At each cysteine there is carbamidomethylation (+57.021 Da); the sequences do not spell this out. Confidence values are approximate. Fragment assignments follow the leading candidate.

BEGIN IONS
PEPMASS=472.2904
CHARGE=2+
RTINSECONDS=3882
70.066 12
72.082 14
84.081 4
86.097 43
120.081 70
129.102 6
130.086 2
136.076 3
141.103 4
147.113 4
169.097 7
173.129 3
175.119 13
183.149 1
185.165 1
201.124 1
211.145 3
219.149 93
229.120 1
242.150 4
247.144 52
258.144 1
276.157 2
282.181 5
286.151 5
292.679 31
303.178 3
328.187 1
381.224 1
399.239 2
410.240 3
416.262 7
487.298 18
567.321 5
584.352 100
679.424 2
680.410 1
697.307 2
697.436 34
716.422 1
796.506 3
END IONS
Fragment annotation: y1 +R 175.119; y2 +Q 303.178; y3 +L 416.262; y4 +A 487.298; y5 +P 584.352; y5^2 292.679; y6 +L 697.436; y7 +V 796.506; b2 +FV 247.144; y2-NH3 286.151; y3-NH3 399.239; y5-NH3 567.321; y6-NH3 680.410; a2 219.149; internal PA-CO 141.103; internal PA 169.097; internal LP-CO 183.149; internal LP 211.145; internal LQ 242.150; internal LPA 282.181; internal PALQ 410.240; immonium P 70.066; immonium V 72.082; immonium L/I 86.097; immonium F 120.081
Assignment: FVLPALQR 99%
Chemical formula: C45H74N12O10
Theoretical neutral mass: 942.5651 Da
Precursor error: +1.2 ppm

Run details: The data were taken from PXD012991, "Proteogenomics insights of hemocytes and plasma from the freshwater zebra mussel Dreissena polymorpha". The sample was obtained from Dreissena polymorpha. The proteins were cleaved with trypsin. Spectra were acquired on Q Exactive.